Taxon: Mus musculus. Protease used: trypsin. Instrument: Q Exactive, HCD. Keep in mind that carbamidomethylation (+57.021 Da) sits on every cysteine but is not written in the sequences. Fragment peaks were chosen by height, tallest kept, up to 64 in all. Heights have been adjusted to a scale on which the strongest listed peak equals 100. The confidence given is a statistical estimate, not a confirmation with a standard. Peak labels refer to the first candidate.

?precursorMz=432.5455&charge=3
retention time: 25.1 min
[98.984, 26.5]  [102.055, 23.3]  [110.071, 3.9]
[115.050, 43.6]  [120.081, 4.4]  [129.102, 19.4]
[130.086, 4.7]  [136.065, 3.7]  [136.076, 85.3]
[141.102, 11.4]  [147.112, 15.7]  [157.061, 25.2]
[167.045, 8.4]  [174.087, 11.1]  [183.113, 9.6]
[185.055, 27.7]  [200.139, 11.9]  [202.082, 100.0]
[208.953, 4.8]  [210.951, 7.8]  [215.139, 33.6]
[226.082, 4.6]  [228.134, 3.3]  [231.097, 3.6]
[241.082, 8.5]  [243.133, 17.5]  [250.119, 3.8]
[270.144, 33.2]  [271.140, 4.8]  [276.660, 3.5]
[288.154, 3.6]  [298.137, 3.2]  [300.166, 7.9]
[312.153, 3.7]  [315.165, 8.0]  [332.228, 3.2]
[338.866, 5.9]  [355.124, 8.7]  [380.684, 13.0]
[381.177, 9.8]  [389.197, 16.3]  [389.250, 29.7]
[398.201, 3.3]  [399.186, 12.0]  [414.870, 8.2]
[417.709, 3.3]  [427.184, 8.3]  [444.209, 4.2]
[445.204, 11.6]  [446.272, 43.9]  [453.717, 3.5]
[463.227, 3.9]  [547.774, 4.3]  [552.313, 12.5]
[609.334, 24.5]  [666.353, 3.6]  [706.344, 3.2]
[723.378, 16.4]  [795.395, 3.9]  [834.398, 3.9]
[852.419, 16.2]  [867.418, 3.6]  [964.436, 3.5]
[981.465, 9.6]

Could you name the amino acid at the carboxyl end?
K (lysine).

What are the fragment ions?
y_1 (147.112) | y_2 (389.250) | y_3 (446.272) | y_4 (609.334) | y_5 (723.378) | y_6 (852.419) | y_7 (981.465) | y_8^2 (547.774) | b_2 (202.082) | b_3 (315.165) | b_4 (444.209) | y_1-H2O (129.102) | y_1-NH3 (130.086) | y_5-NH3 (706.344) | y_6-H2O^2 (417.709) | y_7-NH3 (964.436) | b_2-NH3 (185.055) | b_3-NH3 (298.137) | b_4-NH3 (427.184) | a_2 (174.087) | internal-NL-CO (200.139) | internal-LE-CO (215.139) | internal-NL (228.134) | internal-LE (243.133) | internal-GK[+114.0429] (300.166) | internal-YGK[+114.0429] (463.227) | immonium E (102.055) | immonium Y (136.076)

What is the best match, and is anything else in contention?
SNLEENYGK[+114.0429]K
Chance of being right: 0.99